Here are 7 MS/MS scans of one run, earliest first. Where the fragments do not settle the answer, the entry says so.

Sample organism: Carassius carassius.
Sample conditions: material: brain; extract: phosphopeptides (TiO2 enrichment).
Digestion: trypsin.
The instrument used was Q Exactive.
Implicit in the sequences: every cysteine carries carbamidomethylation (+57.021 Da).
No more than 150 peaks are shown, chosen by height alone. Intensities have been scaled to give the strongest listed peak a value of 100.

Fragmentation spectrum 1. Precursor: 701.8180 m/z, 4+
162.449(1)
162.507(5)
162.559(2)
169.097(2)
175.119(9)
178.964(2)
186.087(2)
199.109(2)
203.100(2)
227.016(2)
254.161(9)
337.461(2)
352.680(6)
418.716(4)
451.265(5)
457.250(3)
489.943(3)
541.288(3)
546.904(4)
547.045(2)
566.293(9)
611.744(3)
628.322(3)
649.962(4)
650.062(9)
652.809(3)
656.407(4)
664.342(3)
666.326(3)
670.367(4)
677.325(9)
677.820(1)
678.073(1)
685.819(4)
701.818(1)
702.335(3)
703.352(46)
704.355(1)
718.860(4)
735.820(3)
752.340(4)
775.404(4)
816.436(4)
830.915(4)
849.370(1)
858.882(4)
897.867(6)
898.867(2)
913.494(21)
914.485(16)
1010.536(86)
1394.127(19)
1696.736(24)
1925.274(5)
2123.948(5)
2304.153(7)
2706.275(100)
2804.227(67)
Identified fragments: 175.12 y1, 254.16 b2, 451.27 y3, 457.25 y7^2, 541.29 y9^2, 566.29 y4, 677.33 prec-98^4, 701.82 prec^4, 816.44 y6, 897.87 b16^2, 913.49 y7, 1010.54 y8, 1696.74 b16-98
Peptide call: RPNADSDEEEDKGS[Phospho]IAPPIHDIYR, 50%; or RPNADS[Phospho]DEEEDKGSIAPPIHDIYR, 40%

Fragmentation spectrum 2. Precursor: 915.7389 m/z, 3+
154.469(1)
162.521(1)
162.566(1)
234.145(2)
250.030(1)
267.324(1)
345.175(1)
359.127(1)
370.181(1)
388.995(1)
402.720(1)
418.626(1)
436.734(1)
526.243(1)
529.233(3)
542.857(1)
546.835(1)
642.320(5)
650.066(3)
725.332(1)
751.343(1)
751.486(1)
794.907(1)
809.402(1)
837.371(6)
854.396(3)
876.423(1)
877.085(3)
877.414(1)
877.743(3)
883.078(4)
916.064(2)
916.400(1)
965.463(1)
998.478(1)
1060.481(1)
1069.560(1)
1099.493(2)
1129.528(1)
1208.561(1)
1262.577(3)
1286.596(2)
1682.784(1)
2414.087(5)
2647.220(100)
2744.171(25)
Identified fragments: 234.15 y2, 345.18 y3-18, 526.24 y4, 529.23 b5, 642.32 b6, 751.34 b15-18^2, 837.37 b8-17, 854.40 b8, 883.08 prec-98^3, 965.46 y9-98, 998.48 b19^2, 1099.49 b11, 1262.58 b12, 1286.60 y12-98, 1682.78 b16, 2414.09 b23-98
Peptide call: AGREDIPDTSGYVSAYKGQGS[Phospho]YESK, 85%; or AGREDIPDTSGYVSAYKGQGSYES[Phospho]K, 5%
Elemental formula: C114H174N31O46P
Calculated monoisotopic mass: 2744.1967 Da
Precursor mass error: -0.7 ppm
Protein match: Tubulin polymerization-promoting protein family member 3-like (LOC113076656, A0A6P6NAC6)
Order not shown by the fragments: A1-D5, P7-D8, T9-G11, V13-Y16, K17-Q19, G20-S21, Y22-E23, S24-K25

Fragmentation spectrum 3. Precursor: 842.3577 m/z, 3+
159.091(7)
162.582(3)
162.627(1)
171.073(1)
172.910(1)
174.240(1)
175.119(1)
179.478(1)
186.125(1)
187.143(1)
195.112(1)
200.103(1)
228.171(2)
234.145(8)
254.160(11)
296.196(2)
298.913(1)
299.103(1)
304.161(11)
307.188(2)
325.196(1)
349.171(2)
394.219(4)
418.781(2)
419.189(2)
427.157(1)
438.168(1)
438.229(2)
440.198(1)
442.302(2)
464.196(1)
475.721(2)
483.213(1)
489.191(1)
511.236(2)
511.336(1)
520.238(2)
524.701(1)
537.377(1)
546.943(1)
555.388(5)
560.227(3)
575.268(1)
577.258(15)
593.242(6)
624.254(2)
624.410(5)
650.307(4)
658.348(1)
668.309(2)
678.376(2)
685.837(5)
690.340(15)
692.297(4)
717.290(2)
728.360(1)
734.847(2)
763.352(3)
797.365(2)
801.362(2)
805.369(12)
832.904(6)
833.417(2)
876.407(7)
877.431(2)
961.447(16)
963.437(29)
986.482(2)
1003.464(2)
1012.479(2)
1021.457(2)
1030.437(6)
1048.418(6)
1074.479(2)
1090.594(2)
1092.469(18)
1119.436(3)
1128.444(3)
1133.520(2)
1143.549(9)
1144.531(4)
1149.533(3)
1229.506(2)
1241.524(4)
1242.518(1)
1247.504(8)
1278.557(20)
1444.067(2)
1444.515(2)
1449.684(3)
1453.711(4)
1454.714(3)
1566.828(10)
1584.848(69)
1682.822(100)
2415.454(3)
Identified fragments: 159.09 W immonium, 175.12 y1, 200.10 internal GAA, 254.16 b2, 304.16 y2, 307.19 b3-18, 325.20 b3, 394.22 b4-98, 419.19 y3, 440.20 b9-98^2, 475.72 b10-98^2, 489.19 b9^2, 511.24 b11-98^2, 520.24 y4, 524.70 b10^2, 560.23 b11^2, 575.27 b12-98^2, 577.26 y5, 624.25 b12^2, 668.31 b13-98^2, 690.34 y6, 717.29 b13^2, 805.37 y7, 876.41 y8, 963.44 y9, 1021.46 b11-98, 1048.42 b10, 1074.48 y10-18, 1092.47 y10, 1119.44 b11, 1149.53 b12-98, 1229.51 b12-18, 1247.50 b12, 1278.56 y11
Peptide call: RPAS[Phospho]PDESGAAQWESADLGTDER, 90%; or RPASPDES[Phospho]GAAQWESADLGTDER, 10%
Elemental formula: C100H154N31O44P
Calculated monoisotopic mass: 2524.0504 Da
Precursor mass error: +0.4 ppm
Protein match: Small acidic protein (LOC113118489, A0A6P6REC3)
Order not shown by the fragments: R1-P2, S4-G9

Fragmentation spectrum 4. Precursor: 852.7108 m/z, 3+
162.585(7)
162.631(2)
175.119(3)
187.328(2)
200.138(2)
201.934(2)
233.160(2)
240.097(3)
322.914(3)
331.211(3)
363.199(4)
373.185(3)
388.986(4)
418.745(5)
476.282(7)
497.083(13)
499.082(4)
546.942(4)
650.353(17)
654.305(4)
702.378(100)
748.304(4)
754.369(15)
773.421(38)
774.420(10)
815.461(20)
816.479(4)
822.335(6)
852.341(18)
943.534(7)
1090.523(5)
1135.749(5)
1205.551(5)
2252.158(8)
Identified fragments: 175.12 y1, 363.20 y3, 476.28 y4, 702.38 y6, 815.46 y7
Peptide call: EDSRGGSTGNLS[Phospho]DEQQLPELSTR, 30%; or EDSRGGS[Phospho]TGNLSDEQQLPELSTR, 25%; or EDS[Phospho]RGGSTGNLSDEQQLPELSTR, 25%; or EDSRGGST[Phospho]GNLSDEQQLPELSTR, 10%
Protein match: SLIT-ROBO Rho GTPase-activating protein 3-like isoform X1 (LOC113069112, A0A6P6MNA3)

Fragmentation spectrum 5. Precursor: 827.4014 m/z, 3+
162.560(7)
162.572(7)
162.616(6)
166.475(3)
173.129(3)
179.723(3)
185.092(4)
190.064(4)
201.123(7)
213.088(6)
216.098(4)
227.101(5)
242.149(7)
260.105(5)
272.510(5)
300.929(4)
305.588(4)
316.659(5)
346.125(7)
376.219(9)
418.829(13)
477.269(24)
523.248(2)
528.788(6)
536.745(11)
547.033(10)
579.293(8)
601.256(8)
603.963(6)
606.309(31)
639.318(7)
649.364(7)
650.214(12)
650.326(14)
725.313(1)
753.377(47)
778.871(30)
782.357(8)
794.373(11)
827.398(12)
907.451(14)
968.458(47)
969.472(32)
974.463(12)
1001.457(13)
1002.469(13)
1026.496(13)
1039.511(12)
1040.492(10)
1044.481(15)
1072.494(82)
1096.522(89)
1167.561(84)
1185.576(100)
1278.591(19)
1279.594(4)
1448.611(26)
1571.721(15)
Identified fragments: 173.13 a2, 201.12 b2, 216.10 internal SQ, 242.15 internal LQ, 376.22 y4, 477.27 y5, 536.75 b10^2, 606.31 y6, 639.32 y13-18^2, 753.38 y7, 827.40 prec^3, 968.46 y9, 1001.46 b9, 1002.47 b9+i, 1026.50 y20^2, 1039.51 y10, 1044.48 b20-17^2, 1072.49 b10, 1096.52 y11, 1167.56 y12, 1185.58 b11, 1278.59 y13-17, 1279.59 y13-17+i
Peptide call: LSDLDDRADALQAGASQFETSAAK, 99%
Elemental formula: C103H166N30O41
Calculated monoisotopic mass: 2479.1827 Da
Precursor mass error: -0.1 ppm
Protein match: Vesicle-associated membrane protein 3 (LOC113110872, A0A6P6QCE3)
Order not shown by the fragments: L1-S2, D3-L4, D5-D9, S16-Q17, S21-K24

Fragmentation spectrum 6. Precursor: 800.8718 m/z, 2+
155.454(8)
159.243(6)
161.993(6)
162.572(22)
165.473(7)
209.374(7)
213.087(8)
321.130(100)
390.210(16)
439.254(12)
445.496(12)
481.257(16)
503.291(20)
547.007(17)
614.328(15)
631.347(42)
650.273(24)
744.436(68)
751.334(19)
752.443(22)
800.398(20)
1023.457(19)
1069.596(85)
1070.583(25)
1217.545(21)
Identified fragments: 213.09 internal PD, 390.21 y4, 439.25 internal PDIL, 503.29 y5, 614.33 y6-17, 631.35 y6, 744.44 y7, 1069.60 y10
Peptide call: YS[Phospho]SNPDILQLGTGR, 50%; or YSS[Phospho]NPDILQLGTGR, 35%

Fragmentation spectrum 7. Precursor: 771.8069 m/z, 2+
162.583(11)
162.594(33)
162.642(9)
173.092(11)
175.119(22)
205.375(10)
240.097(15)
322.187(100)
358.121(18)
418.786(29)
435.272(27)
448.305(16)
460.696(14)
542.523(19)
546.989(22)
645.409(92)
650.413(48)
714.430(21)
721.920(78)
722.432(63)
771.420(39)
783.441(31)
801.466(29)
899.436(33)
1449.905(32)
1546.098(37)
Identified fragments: 175.12 y1, 322.19 y2, 435.27 y3, 645.41 y5, 714.43 y6-98, 801.47 y7-98, 899.44 y7
Peptide call: S[Phospho]TSCQSS[Phospho]PLIFR, 40%; or STS[Phospho]CQSS[Phospho]PLIFR, 35%; or ST[Phospho]SCQSS[Phospho]PLIFR, 25%